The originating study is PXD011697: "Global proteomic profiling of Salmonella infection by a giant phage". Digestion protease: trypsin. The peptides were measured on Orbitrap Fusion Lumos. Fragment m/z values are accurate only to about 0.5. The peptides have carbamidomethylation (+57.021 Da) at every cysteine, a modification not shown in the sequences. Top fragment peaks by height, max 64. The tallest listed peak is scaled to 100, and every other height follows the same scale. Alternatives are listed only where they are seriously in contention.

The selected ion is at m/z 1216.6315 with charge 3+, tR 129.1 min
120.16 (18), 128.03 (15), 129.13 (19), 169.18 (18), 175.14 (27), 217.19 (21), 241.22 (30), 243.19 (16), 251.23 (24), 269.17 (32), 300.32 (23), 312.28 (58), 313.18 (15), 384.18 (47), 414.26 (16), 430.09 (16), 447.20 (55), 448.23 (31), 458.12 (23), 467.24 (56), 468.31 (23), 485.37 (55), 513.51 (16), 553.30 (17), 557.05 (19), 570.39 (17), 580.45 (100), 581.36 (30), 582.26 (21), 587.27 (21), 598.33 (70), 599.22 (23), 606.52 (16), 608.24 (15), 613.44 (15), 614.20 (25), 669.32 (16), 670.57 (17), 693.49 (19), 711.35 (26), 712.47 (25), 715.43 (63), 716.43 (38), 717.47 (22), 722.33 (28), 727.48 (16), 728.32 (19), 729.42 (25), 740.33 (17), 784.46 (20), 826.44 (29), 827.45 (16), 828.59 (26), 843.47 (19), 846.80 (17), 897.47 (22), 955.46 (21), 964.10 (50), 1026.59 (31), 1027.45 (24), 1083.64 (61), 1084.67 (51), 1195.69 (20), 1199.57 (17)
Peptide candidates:
1. (carb)-IIDTLIDAGANALELGVPFSDPLADGPTIQNANLR | 0.35
Marked peaks:
- y1, 175.14
- y5, 587.27
- y6, 715.43
- y7, 828.59
- y10, 1083.64
- b9, 955.46
- y3-18, 384.18
- a1, 129.13
- y9 or b10, 1026.59
- immonium F, 120.16
- y6+i, 716.43
- y10+i, 1084.67